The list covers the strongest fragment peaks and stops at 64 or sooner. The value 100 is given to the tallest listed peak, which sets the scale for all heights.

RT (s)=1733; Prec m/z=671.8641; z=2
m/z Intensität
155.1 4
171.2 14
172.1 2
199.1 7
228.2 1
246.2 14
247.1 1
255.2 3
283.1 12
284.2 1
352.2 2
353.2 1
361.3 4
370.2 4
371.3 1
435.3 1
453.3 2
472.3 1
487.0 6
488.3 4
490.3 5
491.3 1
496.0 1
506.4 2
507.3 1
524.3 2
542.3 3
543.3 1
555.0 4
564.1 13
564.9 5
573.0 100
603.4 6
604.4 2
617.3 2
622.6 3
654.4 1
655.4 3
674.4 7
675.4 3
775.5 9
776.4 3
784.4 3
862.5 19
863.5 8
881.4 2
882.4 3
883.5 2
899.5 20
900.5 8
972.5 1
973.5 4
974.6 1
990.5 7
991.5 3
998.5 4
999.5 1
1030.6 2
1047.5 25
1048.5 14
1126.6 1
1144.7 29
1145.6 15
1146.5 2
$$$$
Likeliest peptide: VVPGQSTALEDVK
Probability correct: 99%
Could also be: nothing close
PTMs: none; Calculated monoisotopic mass: 1341.7140 Da; Cleavages seen: 11 of 12; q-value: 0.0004; Order not fixed by the main ion series: V12-K13
Peak assignments:
| m/z | ion |
|---|---|
| 171.2 | a2 |
| 199.1 | b2 |
| 246.2 | y2 |
| 361.3 | y3 |
| 490.3 | y4 |
| 491.3 | y4 M+1 |
| 524.3 | y10++ |
| 573.0 | y11++ |
| 603.4 | y5 |
| 604.4 | y5 M+1 |
| 622.6 | y12++ |
| 674.4 | y6 |
| 675.4 | y6 M+1 |
| 775.5 | y7 |
| 776.4 | y7 M+1 |
| 862.5 | y8 |
| 863.5 | y8 M+1 |
| 973.5 | y9-NH3 |
| 974.6 | y9-NH3 M+1 |
| 990.5 | y9 |
| 991.5 | y9 M+1 |
| 1030.6 | y10-NH3 |
| 1047.5 | y10 |
| 1048.5 | y10 M+1 |
| 1144.7 | y11 |
| 1145.6 | y11 M+1 |

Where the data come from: Experimental condition: organism: enrichment culture (Acetobacterium wieringae and Comamonas sp.); material: cells; medium: H2/bicarbonate minimal medium; treatment: no isoprene; time: 10 days. Digested with trypsin. Mass spectrometer Orbitrap Fusion Lumos, fragmentation HCD. Fragment masses are of low resolution, good to about 0.5 m/z.